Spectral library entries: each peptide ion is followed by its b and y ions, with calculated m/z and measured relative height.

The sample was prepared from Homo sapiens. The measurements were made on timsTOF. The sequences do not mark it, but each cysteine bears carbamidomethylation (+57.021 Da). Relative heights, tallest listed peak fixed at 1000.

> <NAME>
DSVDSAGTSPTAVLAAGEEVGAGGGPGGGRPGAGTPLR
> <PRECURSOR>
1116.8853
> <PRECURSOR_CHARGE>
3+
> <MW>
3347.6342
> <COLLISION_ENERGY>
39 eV
|Mass|Abundance|label|
|---|---|---|
|491.283|587|y10++|
|504.194|812|b5+|
|575.231|609|b6+|
|632.252|602|b7+|
|733.300|551|b8+|
|820.332|616|b9+|
|953.480|471|y22++|
|1089.469|283|b12+|
|1308.678|1000|y30++|
|1359.202|449|y31++|
|1372.659|203|b15+|
|1387.713|486|y32++|
|1524.261|652|y35++|
END

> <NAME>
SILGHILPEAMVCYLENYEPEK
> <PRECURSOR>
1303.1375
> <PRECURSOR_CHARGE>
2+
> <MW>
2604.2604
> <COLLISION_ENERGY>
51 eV
|Mass|Abundance|label|
|---|---|---|
|276.155|188|y2+|
|373.208|1000|y3+|
|508.288|275|b5+|
|621.372|312|b6+|
|665.314|94|y5+|
|734.456|471|b7+|
|779.357|156|y6+|
|908.400|156|y7+|
|1021.484|210|y8+|
END

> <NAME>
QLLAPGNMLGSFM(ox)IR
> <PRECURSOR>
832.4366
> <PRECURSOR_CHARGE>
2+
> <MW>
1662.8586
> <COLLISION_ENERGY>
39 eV
|Mass|Abundance|label|
|---|---|---|
|355.234|299|b3+|
|426.271|354|b4+|
|435.238|235|y3+|
|582.307|139|y4+|
|669.339|169|y5+|
|726.360|313|y6+|
|825.429|141|b8+|
|839.444|161|y7+|
|938.513|144|b9+|
|970.485|493|y8+|
|995.534|249|b10+|
|1084.528|125|y9+|
|1141.549|150|y10+|
|1238.602|1000|y11+|
|1309.639|191|y12+|
|1422.723|136|y13+|
|1489.754|127|b14+|
END

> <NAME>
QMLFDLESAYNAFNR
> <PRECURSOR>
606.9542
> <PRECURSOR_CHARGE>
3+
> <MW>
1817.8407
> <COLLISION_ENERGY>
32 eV
|Mass|Abundance|label|
|---|---|---|
|373.190|515|b3+|
|436.230|560|y3+|
|507.267|1000|y4+|
|520.259|238|b4+|
|621.310|975|y5+|
|635.286|168|b5+|
|650.302|381|y11++|
|748.370|564|b6+|
|784.374|886|y6+|
|855.411|257|y7+|
|877.412|342|b7+|
|942.443|569|y8+|
|964.444|416|b8+|
|1071.485|272|y9+|
|1312.588|322|b11+|
END

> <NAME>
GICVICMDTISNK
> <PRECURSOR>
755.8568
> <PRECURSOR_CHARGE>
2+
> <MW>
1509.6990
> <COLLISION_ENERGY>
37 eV
|Mass|Abundance|label|
|---|---|---|
|261.156|1000|y2+|
|331.143|593|b3+|
|348.188|463|y3+|
|430.212|407|b4+|
|543.296|963|b5+|
|562.320|370|y5+|
|677.346|444|y6+|
|808.387|926|y7+|
|949.394|296|b8+|
|968.418|824|y8+|
|1081.502|871|y9+|
|1163.526|454|b10+|
|1180.570|259|y10+|
|1364.601|537|b12+|
END

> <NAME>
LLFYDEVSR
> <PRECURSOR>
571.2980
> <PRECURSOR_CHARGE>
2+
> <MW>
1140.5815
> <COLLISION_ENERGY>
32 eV
|Mass|Abundance|label|
|---|---|---|
|227.175|500|b2+|
|262.151|305|y2+|
|361.219|407|y3+|
|374.244|305|b3+|
|490.262|447|y4+|
|605.289|429|y5+|
|768.352|650|y6+|
|781.377|341|b6+|
|915.421|1000|y7+|
|1028.505|190|y8+|
END

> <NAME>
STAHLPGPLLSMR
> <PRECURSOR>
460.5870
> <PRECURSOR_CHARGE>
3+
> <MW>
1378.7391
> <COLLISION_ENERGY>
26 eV
|Mass|Abundance|label|
|---|---|---|
|306.159|157|y2+|
|381.201|443|b8++|
|393.191|310|y3+|
|397.183|196|b4+|
|506.276|255|y4+|
|510.267|329|b5+|
|607.320|271|b6+|
|619.360|302|y5+|
|664.341|1000|b7+|
|716.412|455|y6+|
|761.394|337|b8+|
|773.434|153|y7+|
|870.487|227|y8+|
|874.478|373|b9+|
|987.562|341|b10+|
END